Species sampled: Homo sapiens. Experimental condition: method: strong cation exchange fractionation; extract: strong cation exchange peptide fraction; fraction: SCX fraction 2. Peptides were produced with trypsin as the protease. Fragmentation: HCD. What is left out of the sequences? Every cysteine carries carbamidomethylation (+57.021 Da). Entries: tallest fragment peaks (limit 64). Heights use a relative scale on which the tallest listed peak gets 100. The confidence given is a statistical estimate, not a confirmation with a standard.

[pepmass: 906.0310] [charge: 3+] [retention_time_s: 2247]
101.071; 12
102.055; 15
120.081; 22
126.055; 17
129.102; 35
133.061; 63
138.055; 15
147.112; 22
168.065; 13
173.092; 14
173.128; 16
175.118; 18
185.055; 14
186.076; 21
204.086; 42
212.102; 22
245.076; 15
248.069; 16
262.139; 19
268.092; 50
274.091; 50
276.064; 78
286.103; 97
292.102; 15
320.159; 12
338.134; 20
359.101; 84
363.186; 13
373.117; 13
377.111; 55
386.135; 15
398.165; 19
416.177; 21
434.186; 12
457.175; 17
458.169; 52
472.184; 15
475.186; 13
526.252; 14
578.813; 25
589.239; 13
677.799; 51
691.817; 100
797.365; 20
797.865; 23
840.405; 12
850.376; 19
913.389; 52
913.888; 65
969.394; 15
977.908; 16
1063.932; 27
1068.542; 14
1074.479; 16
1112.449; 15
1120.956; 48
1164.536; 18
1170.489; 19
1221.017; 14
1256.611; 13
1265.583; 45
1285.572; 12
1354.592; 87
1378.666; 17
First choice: DCTVNGDEPDCVPCQEGKEYTDK, firm
Formula: C108H166N30O46S3 | Precursor mass error: -0.8 ppm | Bond coverage: 12 of 22 | Taxon: Homo sapiens | Residues whose order the peaks leave open: D1-C2, G6-D7, P9-V12, P13-E16, G17-E19
Marked peaks:
147.112  y1
262.139  y2
363.186  y3
526.252  y4
840.405  y7
1354.592  y11
677.799  y11++
913.389  y15++
977.908  y16++
1063.932  y18++
1120.956  y19++
1170.489  y20++
1221.017  y21++
276.064  b2
377.111  b3
129.102  y1-H2O
173.092  y3-H2O++
969.394  y16-NH3++
1112.449  y19-NH3++
359.101  b3-H2O
458.169  b4-H2O
248.069  a2
373.117  internal-PDC
472.184  internal-PDCV
101.071  imm. Q
102.055  imm. E
913.888  y15++ isotope